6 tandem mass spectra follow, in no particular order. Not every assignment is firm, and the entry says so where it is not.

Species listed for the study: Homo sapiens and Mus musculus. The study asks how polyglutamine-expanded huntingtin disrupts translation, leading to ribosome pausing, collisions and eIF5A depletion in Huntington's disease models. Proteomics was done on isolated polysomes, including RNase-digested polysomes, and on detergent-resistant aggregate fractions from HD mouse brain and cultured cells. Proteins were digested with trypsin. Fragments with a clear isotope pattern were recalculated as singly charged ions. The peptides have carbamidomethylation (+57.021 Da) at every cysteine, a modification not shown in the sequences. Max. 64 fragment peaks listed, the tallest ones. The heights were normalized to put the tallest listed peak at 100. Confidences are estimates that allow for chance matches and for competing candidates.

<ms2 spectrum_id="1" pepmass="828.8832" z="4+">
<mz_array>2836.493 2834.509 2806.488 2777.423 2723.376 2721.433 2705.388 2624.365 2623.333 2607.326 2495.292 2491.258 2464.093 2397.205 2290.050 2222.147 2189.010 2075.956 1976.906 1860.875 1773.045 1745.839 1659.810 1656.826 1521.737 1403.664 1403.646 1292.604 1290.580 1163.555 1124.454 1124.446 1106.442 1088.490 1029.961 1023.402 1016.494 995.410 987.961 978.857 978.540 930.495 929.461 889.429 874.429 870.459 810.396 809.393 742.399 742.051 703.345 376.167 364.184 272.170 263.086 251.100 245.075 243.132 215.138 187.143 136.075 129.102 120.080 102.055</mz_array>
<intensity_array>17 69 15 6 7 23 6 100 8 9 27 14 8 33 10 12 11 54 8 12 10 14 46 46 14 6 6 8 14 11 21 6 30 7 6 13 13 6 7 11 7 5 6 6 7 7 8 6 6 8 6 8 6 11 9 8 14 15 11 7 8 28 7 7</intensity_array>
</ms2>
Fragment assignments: no ion series assigned
Top candidate: none found
Neutral mass: 3311.504 Da

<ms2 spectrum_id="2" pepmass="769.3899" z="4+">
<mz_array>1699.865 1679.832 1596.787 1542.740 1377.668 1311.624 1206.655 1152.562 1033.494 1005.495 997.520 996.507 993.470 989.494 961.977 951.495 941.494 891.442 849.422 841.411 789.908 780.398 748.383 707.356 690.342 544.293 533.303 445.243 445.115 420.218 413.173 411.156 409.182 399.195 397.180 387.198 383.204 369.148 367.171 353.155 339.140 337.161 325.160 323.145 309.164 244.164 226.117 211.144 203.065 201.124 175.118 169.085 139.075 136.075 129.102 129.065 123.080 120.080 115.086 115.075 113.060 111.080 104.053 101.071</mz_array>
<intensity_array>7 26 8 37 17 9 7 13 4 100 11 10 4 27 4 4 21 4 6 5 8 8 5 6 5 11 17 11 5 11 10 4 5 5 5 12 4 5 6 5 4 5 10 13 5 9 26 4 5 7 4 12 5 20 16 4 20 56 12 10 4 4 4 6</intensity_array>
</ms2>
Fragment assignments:
175.12 y1
420.22 y4
533.30 y5
1005.50 y9
1152.56 y10
1377.67 y12
383.20 b8++
1311.62 b12
748.38 b14++
1596.79 b15
849.42 b16++
961.98 b18++
941.49 y9-CH4SO
789.91 b15-H2O++
1679.83 b16-H2O
244.16 a3
226.12 internal PQ
101.07 imm. Q
104.05 imm. M
120.08 imm. F
Top candidate: GTLKGHNGW[Dioxidation]VTQIATTPQFPDM[Oxidation]ILSASR
Estimated confidence: 30%
Not ruled out: none in contention
Neutral mass: 3073.530 Da

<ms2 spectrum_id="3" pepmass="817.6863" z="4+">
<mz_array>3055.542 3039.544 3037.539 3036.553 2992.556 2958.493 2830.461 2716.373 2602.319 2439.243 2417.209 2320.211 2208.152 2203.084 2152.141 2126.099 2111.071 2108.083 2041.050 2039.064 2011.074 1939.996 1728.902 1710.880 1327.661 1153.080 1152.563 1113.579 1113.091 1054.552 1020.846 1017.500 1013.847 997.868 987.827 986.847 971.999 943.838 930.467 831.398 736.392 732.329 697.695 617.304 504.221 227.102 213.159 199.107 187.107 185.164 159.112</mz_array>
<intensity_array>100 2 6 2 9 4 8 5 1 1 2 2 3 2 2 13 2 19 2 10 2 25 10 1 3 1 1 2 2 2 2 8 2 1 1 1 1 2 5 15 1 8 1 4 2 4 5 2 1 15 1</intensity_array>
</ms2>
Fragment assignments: no ion series assigned
Top candidate: no peptide assigned
Neutral mass: 3266.716 Da

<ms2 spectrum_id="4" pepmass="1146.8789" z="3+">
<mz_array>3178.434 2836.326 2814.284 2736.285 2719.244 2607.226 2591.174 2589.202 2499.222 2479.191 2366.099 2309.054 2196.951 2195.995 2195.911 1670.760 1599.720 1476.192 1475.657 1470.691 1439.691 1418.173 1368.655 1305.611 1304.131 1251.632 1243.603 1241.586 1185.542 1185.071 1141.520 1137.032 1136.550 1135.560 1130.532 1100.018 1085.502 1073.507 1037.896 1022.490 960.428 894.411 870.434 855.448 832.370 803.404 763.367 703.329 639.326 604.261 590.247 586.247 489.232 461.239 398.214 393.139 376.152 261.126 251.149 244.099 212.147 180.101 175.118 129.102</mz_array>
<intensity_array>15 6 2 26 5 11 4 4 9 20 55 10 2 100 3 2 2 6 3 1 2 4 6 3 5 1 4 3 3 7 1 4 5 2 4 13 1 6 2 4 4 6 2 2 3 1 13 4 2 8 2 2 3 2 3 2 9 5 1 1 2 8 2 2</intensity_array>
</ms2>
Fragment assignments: no ion series assigned
Top candidate: no reliable match
Neutral mass: 3437.615 Da

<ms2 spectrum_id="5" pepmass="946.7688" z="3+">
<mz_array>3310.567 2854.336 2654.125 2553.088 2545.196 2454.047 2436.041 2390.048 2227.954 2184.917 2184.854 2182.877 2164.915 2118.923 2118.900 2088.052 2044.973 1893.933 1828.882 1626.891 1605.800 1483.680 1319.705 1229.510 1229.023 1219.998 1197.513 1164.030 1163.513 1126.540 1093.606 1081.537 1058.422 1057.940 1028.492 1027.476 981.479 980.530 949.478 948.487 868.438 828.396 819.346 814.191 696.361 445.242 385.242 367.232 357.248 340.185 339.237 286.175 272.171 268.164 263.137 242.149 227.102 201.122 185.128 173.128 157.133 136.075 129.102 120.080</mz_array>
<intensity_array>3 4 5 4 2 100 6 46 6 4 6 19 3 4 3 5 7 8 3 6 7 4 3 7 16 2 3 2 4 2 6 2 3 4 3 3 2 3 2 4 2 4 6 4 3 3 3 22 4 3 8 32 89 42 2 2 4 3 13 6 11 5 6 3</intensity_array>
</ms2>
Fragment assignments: no ion series assigned
Top candidate: no reliable match
Neutral mass: 2837.285 Da

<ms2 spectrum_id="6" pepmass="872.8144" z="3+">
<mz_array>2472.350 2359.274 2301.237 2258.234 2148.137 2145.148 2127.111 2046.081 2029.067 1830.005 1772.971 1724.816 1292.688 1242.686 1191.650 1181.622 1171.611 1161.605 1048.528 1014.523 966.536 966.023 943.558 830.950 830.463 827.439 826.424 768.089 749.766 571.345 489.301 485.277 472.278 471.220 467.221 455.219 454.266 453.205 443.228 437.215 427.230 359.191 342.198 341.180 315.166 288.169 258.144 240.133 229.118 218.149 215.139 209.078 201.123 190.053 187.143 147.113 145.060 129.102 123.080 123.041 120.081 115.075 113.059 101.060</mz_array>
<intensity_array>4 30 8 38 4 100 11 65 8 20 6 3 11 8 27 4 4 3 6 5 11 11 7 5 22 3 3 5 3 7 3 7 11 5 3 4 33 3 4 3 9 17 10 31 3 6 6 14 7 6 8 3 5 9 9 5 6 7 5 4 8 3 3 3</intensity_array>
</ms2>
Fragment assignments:
147.11 y1
218.15 y2
489.30 y5
830.46 y8
943.56 y9
1242.69 y12
1772.97 y17
1830.01 y18
966.02 y19++
2046.08 y20
2145.15 y21
2258.23 y22
2359.27 y23
2472.35 y24
145.06 b1
258.14 b2
359.19 b3
472.28 b4
571.35 b5
129.10 y1-H2O
201.12 y2-NH3
2029.07 y20-NH3
1014.52 y20-H2O++
2127.11 y21-H2O
240.13 b2-H2O
341.18 b3-H2O
454.27 b4-H2O
826.42 b8-H2O
187.14 internal LT-CO
215.14 internal LT
229.12 internal DL
315.17 internal KAD
342.20 internal DLI
Top candidate: [Carbamyl]-TLTLVDTGIGMTKADLINNLGTIAK
Estimated confidence: 55%
Not ruled out: [Carbamyl]-TLTIVDTGIGMTKADLINNLGTIAK - 35%
These differ only by I and L, which have the same mass.
Neutral mass: 2615.421 Da